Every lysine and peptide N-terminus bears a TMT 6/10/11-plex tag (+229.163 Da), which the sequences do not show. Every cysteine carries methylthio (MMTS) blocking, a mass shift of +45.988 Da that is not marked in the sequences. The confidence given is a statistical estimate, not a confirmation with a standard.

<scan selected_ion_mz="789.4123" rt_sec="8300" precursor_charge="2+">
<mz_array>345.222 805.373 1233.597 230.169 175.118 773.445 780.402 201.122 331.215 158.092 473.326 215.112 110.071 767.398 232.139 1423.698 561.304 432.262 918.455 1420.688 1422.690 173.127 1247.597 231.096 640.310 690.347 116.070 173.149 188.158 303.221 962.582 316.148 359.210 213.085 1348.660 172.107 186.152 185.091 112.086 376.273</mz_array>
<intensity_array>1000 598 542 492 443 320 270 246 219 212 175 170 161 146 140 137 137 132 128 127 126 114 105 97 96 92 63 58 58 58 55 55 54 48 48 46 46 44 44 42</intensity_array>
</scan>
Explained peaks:
112.086,imm R-NH3
158.092,y1-NH3
173.127,internal-LS-CO
175.118,y1
201.122,internal-LS
213.085,internal-TE-H2O
215.112,y2-NH3
230.169,intact tag
231.096,internal-TE
232.139,y2
303.221,a1
316.148,internal-DLS
331.215,b1
345.222,y3
432.262,b2
561.304,b3
690.347,b4
773.445,y7
780.402,precursor-H2O²⁺
805.373,b5
918.455,b6
1233.597,b9
1247.597,y11
Assignment: TTEEDLSIDIGR
Chance of being right: 99%
Elemental formula: C63[13C]4H113N16[15N]O26 | Monoisotopic mass: 1576.8147 Da | Error: -3.0 ppm | Backbone bonds with an ion: 9 of 11 | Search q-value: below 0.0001 | Precursor neutral mass: 1576.810 Da | Stretches of unproven order: S7-D9

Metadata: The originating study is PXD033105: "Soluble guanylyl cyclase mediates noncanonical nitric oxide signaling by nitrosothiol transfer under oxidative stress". Organisms in this study: Mus musculus and Rattus norvegicus. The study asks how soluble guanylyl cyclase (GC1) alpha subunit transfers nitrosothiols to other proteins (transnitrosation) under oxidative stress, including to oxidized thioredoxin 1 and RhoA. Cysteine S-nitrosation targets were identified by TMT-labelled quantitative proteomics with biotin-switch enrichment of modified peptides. Enzymatic digestion was performed using trypsin. Spectra were acquired on Q Exactive HF.